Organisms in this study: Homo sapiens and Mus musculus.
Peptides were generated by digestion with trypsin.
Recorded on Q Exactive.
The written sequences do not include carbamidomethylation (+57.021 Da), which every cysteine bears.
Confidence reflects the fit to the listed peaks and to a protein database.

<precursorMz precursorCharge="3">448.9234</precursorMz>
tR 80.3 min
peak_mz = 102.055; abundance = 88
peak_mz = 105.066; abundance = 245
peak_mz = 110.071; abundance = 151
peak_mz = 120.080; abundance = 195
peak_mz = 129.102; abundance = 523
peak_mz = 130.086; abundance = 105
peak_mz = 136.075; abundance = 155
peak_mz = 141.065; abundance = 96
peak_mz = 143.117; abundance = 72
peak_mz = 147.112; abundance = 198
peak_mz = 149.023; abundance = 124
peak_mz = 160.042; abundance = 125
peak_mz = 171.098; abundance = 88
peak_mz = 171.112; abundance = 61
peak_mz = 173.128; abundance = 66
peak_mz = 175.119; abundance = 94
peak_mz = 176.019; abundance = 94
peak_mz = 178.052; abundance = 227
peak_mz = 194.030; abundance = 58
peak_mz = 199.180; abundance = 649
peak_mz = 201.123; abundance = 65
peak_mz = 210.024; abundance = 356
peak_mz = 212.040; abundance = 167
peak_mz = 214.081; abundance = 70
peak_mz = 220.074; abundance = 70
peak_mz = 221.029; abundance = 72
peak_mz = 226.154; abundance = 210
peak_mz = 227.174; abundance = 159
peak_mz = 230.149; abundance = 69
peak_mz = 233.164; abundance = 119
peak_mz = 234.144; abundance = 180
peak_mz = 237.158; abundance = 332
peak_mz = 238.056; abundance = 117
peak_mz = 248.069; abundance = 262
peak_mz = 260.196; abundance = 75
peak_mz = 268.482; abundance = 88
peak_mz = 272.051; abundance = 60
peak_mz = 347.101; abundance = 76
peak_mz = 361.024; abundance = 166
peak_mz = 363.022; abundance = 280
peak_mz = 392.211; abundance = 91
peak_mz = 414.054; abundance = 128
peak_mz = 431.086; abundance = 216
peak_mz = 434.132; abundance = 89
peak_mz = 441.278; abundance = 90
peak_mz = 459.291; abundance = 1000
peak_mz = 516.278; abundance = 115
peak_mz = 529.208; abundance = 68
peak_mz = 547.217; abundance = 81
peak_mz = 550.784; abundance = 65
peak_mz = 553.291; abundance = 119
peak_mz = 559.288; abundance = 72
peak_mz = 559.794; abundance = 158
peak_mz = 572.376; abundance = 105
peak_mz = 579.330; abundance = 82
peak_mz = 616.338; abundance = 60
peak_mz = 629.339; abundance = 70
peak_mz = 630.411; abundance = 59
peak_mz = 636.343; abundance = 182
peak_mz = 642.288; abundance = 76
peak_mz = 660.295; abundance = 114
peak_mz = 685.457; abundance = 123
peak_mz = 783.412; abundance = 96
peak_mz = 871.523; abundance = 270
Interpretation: ILSCGELIPKSK
Est. probability: 0.99
PTMs: only the fixed ones
Formula: C59H105N15O18S
Bonds covered: 9 of 11
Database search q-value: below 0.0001
Precursor neutral mass: 1343.748 Da
Ions assigned: 147.112 (y1) | 234.144 (y2) | 459.291 (y4) | 230.149 (y4^2) | 572.376 (y5) | 685.457 (y6) | 871.523 (y8) | 516.278 (y9^2) | 559.794 (y10^2) | 616.338 (y11^2) | 227.174 (b2) | 660.295 (b6) | 129.102 (y1-H2O) | 130.086 (y1-NH3) | 441.278 (y4-H2O) | 550.784 (y10-H2O^2) | 642.288 (b6-H2O) | 199.180 (a2) | 347.101 (int(CGE)) | 434.132 (int(SCGE)) | 102.055 (E immonium)